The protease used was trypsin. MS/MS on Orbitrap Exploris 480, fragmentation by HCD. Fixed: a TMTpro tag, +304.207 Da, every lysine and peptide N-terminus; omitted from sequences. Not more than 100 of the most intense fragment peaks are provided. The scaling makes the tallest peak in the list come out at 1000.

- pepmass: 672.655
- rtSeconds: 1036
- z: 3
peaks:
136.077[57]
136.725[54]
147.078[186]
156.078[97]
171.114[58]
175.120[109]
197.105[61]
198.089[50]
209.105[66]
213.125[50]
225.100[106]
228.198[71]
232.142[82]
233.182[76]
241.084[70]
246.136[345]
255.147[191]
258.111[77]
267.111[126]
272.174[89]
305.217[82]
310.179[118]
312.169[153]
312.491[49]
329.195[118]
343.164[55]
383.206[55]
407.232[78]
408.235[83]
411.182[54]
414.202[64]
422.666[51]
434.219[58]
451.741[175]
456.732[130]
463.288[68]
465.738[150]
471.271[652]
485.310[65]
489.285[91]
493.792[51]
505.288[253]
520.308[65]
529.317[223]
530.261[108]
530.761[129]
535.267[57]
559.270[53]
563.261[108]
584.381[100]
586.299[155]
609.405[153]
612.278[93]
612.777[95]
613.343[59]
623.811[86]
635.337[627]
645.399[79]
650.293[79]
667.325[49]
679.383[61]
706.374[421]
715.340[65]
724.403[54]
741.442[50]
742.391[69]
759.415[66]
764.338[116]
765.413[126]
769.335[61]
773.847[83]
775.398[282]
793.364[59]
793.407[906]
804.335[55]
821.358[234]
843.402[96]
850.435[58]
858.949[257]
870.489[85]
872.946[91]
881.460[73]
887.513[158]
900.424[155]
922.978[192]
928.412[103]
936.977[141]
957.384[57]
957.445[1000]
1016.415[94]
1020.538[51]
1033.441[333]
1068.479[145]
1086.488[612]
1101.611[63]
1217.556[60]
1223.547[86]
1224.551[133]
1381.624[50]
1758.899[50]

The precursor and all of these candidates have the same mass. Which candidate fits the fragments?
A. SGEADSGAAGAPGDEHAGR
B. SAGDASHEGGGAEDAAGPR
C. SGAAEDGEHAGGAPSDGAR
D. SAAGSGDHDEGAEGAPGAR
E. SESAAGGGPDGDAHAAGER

The peptide is SAGDASHEGGGAEDAAGPR (B).

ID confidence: near certain
Ions assigned: 175.120 (y1) | 272.174 (y2) | 329.195 (y3) | 471.271 (y5) | 586.299 (y6) | 715.340 (y7) | 843.402 (y9) | 900.424 (y10) | 957.445 (y11) | 1086.488 (y12) | 1223.547 (y13) | 612.278 (y13 2+) | 1381.624 (y15) | 463.288 (b2) | 520.308 (b3) | 635.337 (b4) | 706.374 (b5) | 793.407 (b6) | 465.738 (b7 2+) | 530.261 (b8 2+) | 255.147 (y2-NH3) | 312.169 (y3-NH3) | 383.206 (y4-NH3) | 1068.479 (y12-H2O) | 775.398 (b6-H2O) | 456.732 (b7-H2O 2+) | 764.338 (b14-H2O 2+) | 765.413 (a6) | 197.105 (int SH-CO) | 225.100 (int SH) | 258.111 (int GAE) | 267.111 (int HE) | 305.217 (cleaved tag) | 530.761 (b8 2+ M+1) | 612.777 (y13 2+ M+1)